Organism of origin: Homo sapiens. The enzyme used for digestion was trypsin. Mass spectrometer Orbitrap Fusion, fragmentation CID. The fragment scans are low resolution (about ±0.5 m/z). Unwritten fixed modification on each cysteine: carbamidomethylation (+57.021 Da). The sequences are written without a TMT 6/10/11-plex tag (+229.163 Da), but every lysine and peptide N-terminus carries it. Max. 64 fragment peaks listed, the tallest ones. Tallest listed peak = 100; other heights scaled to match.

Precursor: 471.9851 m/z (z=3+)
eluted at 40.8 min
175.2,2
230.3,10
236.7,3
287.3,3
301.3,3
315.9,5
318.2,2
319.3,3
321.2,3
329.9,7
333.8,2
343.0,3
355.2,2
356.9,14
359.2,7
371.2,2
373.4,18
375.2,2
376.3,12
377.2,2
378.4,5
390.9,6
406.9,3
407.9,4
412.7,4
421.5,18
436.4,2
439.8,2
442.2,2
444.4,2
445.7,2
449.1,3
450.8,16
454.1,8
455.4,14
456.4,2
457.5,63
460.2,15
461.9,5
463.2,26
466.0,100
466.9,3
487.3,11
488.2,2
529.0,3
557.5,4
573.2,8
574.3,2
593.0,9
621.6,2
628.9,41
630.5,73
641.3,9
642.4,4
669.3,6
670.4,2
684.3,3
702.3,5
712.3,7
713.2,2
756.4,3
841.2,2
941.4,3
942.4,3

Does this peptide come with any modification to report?
No modifications to list.

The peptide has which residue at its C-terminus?
Lysine, i.e. K.

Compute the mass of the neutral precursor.
Take the m/z, subtract 1.00728, multiply what remains by 3, and you get 1412.933 Da.

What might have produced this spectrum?
AKSPVPK - 98%

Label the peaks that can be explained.
301.3 b1, 359.2 y1-NH3, 373.4 b3(2+), 376.3 y1, 377.2 y1 iso1, 421.5 b4(2+), 455.4 y2-H2O, 456.4 y2-H2O iso1, 466.0 prec-H2O(3+), 557.5 y6(2+), 630.5 a2, 641.3 b2-NH3, 642.4 b2-NH3 iso1, 756.4 y5

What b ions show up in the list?
b1, b3 and b4.

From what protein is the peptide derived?
Neurofilament medium polypeptide (NEFM, P07197), residues 613 to 619.